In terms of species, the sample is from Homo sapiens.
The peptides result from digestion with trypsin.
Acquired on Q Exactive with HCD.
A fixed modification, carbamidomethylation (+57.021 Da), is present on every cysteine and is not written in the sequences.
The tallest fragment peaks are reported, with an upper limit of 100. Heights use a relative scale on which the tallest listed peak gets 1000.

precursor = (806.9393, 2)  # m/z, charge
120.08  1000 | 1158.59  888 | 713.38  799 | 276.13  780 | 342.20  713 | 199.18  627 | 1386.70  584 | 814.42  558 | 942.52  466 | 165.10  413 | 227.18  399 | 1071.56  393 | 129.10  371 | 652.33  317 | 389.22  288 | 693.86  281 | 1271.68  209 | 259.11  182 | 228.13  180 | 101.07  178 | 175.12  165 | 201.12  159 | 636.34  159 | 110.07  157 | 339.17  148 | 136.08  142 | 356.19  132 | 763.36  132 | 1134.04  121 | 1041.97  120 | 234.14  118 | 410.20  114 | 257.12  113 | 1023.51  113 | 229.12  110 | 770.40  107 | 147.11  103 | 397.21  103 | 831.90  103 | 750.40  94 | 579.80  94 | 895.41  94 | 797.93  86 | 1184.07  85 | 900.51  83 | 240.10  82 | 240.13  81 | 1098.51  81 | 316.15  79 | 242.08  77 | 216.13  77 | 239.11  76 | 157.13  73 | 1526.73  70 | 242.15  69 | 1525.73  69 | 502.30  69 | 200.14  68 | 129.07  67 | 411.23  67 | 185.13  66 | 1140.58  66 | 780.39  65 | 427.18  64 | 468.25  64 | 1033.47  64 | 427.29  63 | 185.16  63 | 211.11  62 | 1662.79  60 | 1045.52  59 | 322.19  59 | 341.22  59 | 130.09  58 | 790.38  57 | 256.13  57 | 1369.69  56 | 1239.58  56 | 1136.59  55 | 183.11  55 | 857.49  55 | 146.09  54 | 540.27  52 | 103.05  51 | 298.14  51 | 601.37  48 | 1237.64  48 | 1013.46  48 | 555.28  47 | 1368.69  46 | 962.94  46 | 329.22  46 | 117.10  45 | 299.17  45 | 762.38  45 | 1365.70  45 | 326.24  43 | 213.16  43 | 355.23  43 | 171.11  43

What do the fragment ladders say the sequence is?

Taking the precursor at m/z 806.9393 with its charge of 2+, we get a neutral mass of 1611.864 Da.

y series, C-terminal end first, starting from the mass of water plus a proton (19.018):
y1 175.12: +156.10 = R
y2 322.19: +147.07 = F
y(n) 713.38: +391.19 = a gap, not read here
y(n) 814.42: +101.04 = T
y(n) 942.52: +128.10 = K
y(n) 1071.56: +129.04 = E
y(n) 1158.59: +87.03 = S
y(n) 1271.68: +113.09 = L/I
y(n) 1386.70: +115.02 = D
Intact peptide (MH+) less the final y ion: 226.17 = maybe L/I + L/I

b ions read from the N-terminal end; the starting point is a proton (1.007):
b2 227.18: +226.17 = maybe L/I + L/I
b3 342.20: +115.02 = D
b(n) 900.51: +558.31 = a gap, not read here

Result: [226.17]DLSEKT[391.19]FR, incomplete where a mass is shown. I and L are not distinguished.

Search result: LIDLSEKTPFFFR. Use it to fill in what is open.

226.17: LI, 226.168 by calculation
391.19: PFF, 391.190 by calculation
The whole peptide comes to 1611.866 Da, against 1611.864 measured.

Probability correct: 99%
Peak labels: 175.12 = y(1) +R; 322.19 = y(2) +F; 713.38 = y(5) +PFF; 814.42 = y(6) +T; 942.52 = y(7) +K; 1071.56 = y(8) +E; 1158.59 = y(9) +S; 579.80 = y(9)++; 1271.68 = y(10) +L; 636.34 = y(10)++; 1386.70 = y(11) +D; 693.86 = y(11)++; 750.40 = y(12)++ +I; 227.18 = b(2) +LI; 342.20 = b(3) +D; 900.51 = b(8); 1140.58 = y(9)-H2O; 1368.69 = y(11)-H2O; 199.18 = a(2); 797.93 = parent-H2O++; 183.11 = internal LS-H2O; 201.12 = internal LS; 229.12 = internal ID; 298.14 = internal DLS-H2O; 316.15 = internal DLS; 120.08 = immonium F; 1369.69 = y(11)-H2O iso1